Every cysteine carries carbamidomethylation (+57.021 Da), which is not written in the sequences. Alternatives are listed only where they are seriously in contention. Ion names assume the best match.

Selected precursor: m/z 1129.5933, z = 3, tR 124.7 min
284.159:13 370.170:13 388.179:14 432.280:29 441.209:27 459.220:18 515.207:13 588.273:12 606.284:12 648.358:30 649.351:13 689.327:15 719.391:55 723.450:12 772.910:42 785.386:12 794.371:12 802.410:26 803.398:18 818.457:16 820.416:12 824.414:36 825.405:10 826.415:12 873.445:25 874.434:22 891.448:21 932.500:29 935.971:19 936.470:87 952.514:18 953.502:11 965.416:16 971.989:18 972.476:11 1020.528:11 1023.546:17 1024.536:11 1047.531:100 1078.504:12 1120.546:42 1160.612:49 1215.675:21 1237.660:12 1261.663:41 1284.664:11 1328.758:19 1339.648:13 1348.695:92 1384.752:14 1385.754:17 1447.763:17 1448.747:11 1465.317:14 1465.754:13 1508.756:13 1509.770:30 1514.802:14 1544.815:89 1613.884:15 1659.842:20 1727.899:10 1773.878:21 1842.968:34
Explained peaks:
- y4, 432.280
- y6, 648.358
- y7, 719.391
- y8, 818.457
- y9, 932.500
- y10, 1047.531
- y11, 1160.612
- y12, 1261.663
- y13, 1348.695
- y14, 1447.763
- y15, 1544.815
- y15^2+, 772.910
- y16, 1659.842
- y17, 1773.878
- b4, 388.179
- b5, 459.220
- b6, 606.284
- b8, 820.416
- b9, 891.448
- b12, 1215.675
- b13, 1328.758
- b14, 1385.754
- b15, 1514.802
- b16, 1613.884
- b17, 1727.899
- b18, 1842.968
- b4-18, 370.170
- b5-18, 441.209
- b6-18, 588.273
- b7-18, 689.327
- b8-18, 802.410
- b8-17, 803.398
- b9-18, 873.445
- b9-17, 874.434
- internal-PVS, 284.159
Possible sequences:
* ATNTAFTLAKPVIGEVNDPVSTIDNVASETLAK (prob. 0.99)
Chemical formula: C148H244N38O52
Precursor mass error: -1.1 ppm
Matched intensity: 66%
Bonds covered: 22 of 32
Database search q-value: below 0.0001
Protein: Perilipin (NEMVEDRAFT_v1g237612, A7SZB9)
Species: Nematostella vectensis
Precursor neutral mass: 3385.758 Da

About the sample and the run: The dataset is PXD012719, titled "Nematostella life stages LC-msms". Organism of origin: Nematostella vectensis. Protein cleavage by trypsin. Setup: Q Exactive, HCD.